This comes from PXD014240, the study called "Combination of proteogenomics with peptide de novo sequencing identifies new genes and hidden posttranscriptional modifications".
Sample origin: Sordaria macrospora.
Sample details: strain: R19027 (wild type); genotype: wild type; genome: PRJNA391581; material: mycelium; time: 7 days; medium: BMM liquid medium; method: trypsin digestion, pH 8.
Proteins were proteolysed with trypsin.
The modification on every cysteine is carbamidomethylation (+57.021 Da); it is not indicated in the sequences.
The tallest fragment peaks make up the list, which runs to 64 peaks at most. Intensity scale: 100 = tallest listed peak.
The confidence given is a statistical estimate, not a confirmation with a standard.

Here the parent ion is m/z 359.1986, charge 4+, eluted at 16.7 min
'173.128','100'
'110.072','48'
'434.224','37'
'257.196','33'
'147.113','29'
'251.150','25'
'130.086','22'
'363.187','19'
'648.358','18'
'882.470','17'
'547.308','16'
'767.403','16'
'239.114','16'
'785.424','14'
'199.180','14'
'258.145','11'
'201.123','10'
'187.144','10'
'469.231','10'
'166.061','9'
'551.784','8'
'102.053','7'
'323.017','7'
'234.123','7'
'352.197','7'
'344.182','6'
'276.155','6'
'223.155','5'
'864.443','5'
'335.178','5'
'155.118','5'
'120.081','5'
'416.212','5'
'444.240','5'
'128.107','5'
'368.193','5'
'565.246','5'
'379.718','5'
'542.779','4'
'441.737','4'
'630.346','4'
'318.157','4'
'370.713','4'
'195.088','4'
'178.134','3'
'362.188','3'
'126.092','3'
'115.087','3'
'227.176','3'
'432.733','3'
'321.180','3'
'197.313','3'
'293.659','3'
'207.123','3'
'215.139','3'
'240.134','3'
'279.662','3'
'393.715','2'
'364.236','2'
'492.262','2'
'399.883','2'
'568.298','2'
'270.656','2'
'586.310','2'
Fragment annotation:
- y1, 147.113
- y2, 276.155
- y3, 363.187
- y4, 434.224
- y5, 547.308
- y6, 648.358
- y8, 882.470
- y8 2+, 441.737
- y9 2+, 492.262
- b2, 201.123
- b7 2+, 393.715
- b8 2+, 444.240
- y1-NH3, 130.086
- y2-H2O, 258.145
- y4-H2O, 416.212
- y6-H2O, 630.346
- y7-H2O, 767.403
- y8-H2O 2+, 432.733
- y10-H2O 2+, 551.784
- a2, 173.128
- int(TL-CO), 187.144
- int(LL-CO), 199.180
- int(TL), 215.139
- int(LH-CO), 223.155
- int(LL), 227.176
- int(HT), 239.114
- int(LH), 251.150
- int(LHT), 352.197
- int(LLH), 364.236
- imm. H, 110.072
Plausible peptides: {"SLLHTPHTLASEK": "almost certain"}
Mods: none; Error: -1.5 ppm; Cleavages seen: 9 of 12; Protein match: 5-methyltetrahydropteroyltriglutamate--homocysteine S-methyltransferase (SMACR_05345, A0A8S8ZWH3); Protein positions: 332-344; Precursor neutral mass: 1432.765 Da; Termini: one end was not made by the enzyme